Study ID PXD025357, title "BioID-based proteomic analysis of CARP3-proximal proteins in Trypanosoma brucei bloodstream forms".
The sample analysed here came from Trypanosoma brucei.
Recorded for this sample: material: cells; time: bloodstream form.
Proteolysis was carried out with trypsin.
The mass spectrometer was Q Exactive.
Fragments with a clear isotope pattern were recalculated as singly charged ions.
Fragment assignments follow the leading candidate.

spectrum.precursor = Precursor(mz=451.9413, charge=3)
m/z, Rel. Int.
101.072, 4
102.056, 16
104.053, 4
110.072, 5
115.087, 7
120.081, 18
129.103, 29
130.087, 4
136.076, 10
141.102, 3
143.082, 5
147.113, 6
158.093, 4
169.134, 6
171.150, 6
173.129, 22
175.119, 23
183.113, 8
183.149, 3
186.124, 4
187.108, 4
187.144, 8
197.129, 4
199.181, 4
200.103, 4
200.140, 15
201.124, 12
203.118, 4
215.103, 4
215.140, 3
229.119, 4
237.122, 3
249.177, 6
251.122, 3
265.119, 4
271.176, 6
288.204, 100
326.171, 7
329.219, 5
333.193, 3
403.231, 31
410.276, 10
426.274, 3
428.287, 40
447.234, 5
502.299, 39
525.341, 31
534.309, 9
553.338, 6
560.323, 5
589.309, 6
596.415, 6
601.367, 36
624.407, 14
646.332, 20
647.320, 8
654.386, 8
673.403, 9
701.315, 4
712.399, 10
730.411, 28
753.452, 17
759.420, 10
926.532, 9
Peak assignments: 288.204 y2, 428.287 b4, 502.299 y4, 601.367 y5, 403.231 y3, 525.341 b5, 730.411 y6, 175.119 y1, 173.129 a2, 753.452 b7, 102.056 imm E, 624.407 b6, 201.124 b2, 410.276 b4-H2O, 712.399 y6-H2O, 926.532 y8, 183.113 b2-H2O, 326.171 internal-PVE, 596.415 a6, 169.134 internal-VP-CO, 271.176 y2-NH3, 329.219 b3, 229.119 internal-VE, 187.108 internal-VD-CO, 158.093 y1-NH3, 197.129 internal-VP, 215.103 internal-VD
Peptide: SLKVPVEVVDLR
ID confidence: firm, 99%
Other candidates: none in contention
Molecular formula: C61H108N16O18 | Explained intensity: 66% | Backbone bonds with an ion: 10 of 11 | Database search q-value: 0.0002 | Source protein: Carbamoyl phosphate synthase arginine-specific large chain (Tb05.6E7.720, Q57U86) | Residues: 1512-1523 | Neutral mass: 1352.802 Da | Order taken from the database: S1-L2